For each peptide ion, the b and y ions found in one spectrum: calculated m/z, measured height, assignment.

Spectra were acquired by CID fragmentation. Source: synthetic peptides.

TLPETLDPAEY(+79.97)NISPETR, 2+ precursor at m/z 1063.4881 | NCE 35
441.234 1 b_4
502.262 15 y_4
589.294 16 y_5
655.366 3 b_6
702.378 2 y_6
770.393 8 b_7
816.421 3 y_7
843.375 1 y_14^2
867.446 1 b_8
938.483 2 b_9
956.422 100 y_16^2
1012.964 2 y_17^2
1188.493 2 y_9
1259.530 2 y_10
1356.583 40 y_11
1471.610 14 y_12
1537.682 9 b_13
1584.694 3 y_13
1624.714 6 b_14
1685.742 3 y_14

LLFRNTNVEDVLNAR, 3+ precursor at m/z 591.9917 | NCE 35
175.119 1 y_1
227.175 10 b_2
246.156 5 y_2
286.679 4 y_5^2
344.193 5 y_6^2
360.199 50 y_3
373.221 2 b_6^2
374.244 2 b_3
408.714 8 y_7^2
430.243 17 b_7^2
458.248 9 y_8^2
473.283 100 y_4
479.777 44 b_8^2
515.270 4 y_9^2
530.345 6 b_4
544.298 53 b_9^2
565.794 4 y_10^2
572.352 28 y_5
601.812 53 b_10^2
644.388 5 b_5
651.346 98 b_11^2
687.378 75 y_6
700.866 2 y_12^2
707.888 33 b_12^2
745.436 6 b_6
764.910 19 b_13^2
774.400 78 y_13^2
800.428 7 b_14^2
816.421 61 y_7
830.942 5 y_14^2
859.478 14 b_7
915.489 8 y_8
958.547 13 b_8
1087.589 3 b_9
1202.616 4 b_10
1301.685 1 b_11

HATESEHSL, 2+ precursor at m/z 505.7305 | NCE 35
209.103 66 b_2
219.134 15 y_2
310.151 3 b_3
328.138 2 b_6^2
356.193 9 y_3
396.667 62 b_7^2
437.201 5 y_8^2
439.194 18 b_4
440.183 100 b_8^2
526.226 5 b_5
572.267 11 y_5
655.268 18 b_6
701.310 12 y_6
792.327 14 b_7
802.358 45 y_7
873.395 18 y_8

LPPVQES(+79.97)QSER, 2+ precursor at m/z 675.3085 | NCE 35
211.144 9 b_2
304.162 3 y_2
308.197 3 b_3
391.194 7 y_3
407.265 12 b_4
408.150 2 y_6^2
472.179 2 y_7^2
519.252 11 y_4
521.714 36 y_8^2
535.324 10 b_5
570.240 80 y_9^2
618.766 100 y_10^2
664.366 9 b_6
686.250 6 y_5
815.293 6 y_6
943.352 1 y_7
1042.420 13 y_8
1046.455 1 b_9
1139.473 49 y_9
1175.498 2 b_10

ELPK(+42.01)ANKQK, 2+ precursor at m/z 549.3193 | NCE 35
243.134 2 b_2
275.171 1 y_2
340.187 2 b_3
379.730 3 y_6^2
403.266 4 y_3
412.237 2 b_7^2
428.256 100 y_7^2
476.267 3 b_8^2
484.798 9 y_8^2
510.292 2 b_4
517.309 14 y_4
581.329 2 b_5
758.452 4 y_6
823.467 1 b_7
855.505 17 y_7
951.526 5 b_8
968.589 4 y_8

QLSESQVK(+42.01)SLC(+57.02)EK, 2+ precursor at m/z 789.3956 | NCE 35
242.150 3 b_2
276.155 3 y_2
329.182 1 b_3
436.186 34 y_3
458.225 3 b_4
545.257 3 b_5
549.270 19 y_4
560.787 5 y_9^2
625.308 2 y_10^2
636.302 100 y_5
668.824 12 y_11^2
673.315 4 b_6
725.366 6 y_12^2
772.384 18 b_7
806.408 83 y_6
905.476 40 y_7
942.489 20 b_8
1029.521 3 b_9
1033.535 15 y_8
1120.567 36 y_9
1142.605 7 b_10
1249.609 9 y_10
1302.636 3 b_11
1336.641 31 y_11
1431.678 3 b_12

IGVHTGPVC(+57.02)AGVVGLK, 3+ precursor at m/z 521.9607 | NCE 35
171.113 1 b_2
204.124 1 b_4^2
258.181 2 y_5^2
260.197 2 y_2
270.181 1 b_3
317.218 18 y_3
322.211 12 y_7^2
331.685 5 b_7^2
381.219 27 b_8^2
402.226 79 y_8^2
407.240 7 b_4
416.287 31 y_4
451.760 14 y_9^2
461.234 87 b_9^2
496.753 57 b_10^2
500.286 10 y_10^2
508.288 13 b_5
515.355 23 y_5
565.309 3 b_6
572.377 97 y_6
574.798 18 b_12^2
579.321 7 y_12^2
624.332 13 b_13^2
643.414 100 y_7
647.850 23 y_13^2
652.843 11 b_14^2
662.362 3 b_7
697.385 13 y_14^2
709.385 11 b_15^2
725.895 25 y_15^2
761.430 41 b_8
803.444 49 y_8
902.513 1 y_9
921.461 6 b_9
1049.520 2 b_11

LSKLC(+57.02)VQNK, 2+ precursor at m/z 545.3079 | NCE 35
201.123 3 b_2
244.645 3 y_4^2
261.156 9 y_2
329.218 10 b_3
389.214 7 y_3
442.302 25 b_4
445.250 100 y_7^2
472.255 1 b_8^2
488.283 61 y_4
602.333 8 b_5
648.313 63 y_5
701.401 14 b_6
761.397 76 y_6
829.460 10 b_7
889.492 13 y_7
943.503 8 b_8
976.524 2 y_8

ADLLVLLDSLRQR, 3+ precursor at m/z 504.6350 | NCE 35
187.071 3 b_2
286.685 1 y_4^2
300.155 8 b_3
330.201 11 y_5^2
387.714 11 y_6^2
413.239 11 b_4
444.257 10 y_7^2
512.308 3 b_5
550.333 100 y_9^2
606.875 29 y_10^2
625.392 4 b_6
663.417 27 y_11^2
720.930 6 y_12^2
738.476 2 b_7